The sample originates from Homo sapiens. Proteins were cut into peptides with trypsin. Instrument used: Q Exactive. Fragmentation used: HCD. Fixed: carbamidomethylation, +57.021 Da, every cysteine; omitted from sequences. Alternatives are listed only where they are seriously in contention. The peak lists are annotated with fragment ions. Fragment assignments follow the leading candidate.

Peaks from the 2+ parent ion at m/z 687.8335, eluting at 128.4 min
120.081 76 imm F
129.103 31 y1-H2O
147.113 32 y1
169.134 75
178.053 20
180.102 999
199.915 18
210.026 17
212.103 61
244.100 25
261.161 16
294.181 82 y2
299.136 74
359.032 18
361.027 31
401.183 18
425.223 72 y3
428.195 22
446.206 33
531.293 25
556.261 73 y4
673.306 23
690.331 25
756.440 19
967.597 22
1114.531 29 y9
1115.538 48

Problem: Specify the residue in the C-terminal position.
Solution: Lysine, i.e. K.

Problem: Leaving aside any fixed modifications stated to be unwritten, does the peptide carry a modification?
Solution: Yes, the peptide is modified: oxidation on M2.

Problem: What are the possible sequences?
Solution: IM[Oxidation]PNSFIMMFK - near certain

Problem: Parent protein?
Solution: Procollagen C-endopeptidase enhancer 2 (PCOLCE2, Q9UKZ9), residues 390 to 400.